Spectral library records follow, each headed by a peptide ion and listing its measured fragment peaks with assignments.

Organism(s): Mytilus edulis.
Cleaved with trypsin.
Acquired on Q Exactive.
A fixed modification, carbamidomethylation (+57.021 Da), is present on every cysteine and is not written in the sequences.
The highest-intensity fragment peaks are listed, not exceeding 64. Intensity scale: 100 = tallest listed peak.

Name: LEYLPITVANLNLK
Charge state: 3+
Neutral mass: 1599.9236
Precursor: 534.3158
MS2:
120.080[29]
125.058[3]
128.107[4]
129.102[8] = y1-H2O
130.086[5] = y1-NH3
133.168[3]
135.563[3]
136.075[27] = imm. Y
137.095[4]
138.961[3]
147.112[10] = y1
149.095[3]
159.090[5]
169.085[8]
171.112[4] = int VA
173.127[27] = int TV-CO
175.118[6]
183.148[26] = int LP-CO
186.086[9] = int AN
200.139[8] = int NL-CO
201.123[4] = int TV
205.120[4]
211.143[17] = int LP
215.138[41] = a2
228.133[18] = int NL
239.093[10]
243.133[52] = b2
249.157[9] = int YL-CO
260.195[19] = y2
277.151[5] = int YL
285.153[5] = int VAN
294.180[27] = int PIT-H2O
299.062[4]
312.190[11] = int PIT
340.183[9]
357.212[8] = y3-NH3
374.238[22] = y3
406.194[61] = b3
413.211[6] = int ANLN
487.318[7] = y4
491.282[10] = a4
503.247[18] = int EYLP
519.276[18] = b4
573.331[8]
588.331[7] = a5
601.360[26] = y5
616.331[10] = b5
655.382[7] = y6-NH3
668.507[5]
672.403[100] = y6
698.281[6]
709.404[5]
771.473[31] = y7
804.381[5]
812.446[7] = b7-H2O
872.518[32] = y8
1064.616[6]
1324.592[6]
Estimated probability: 99%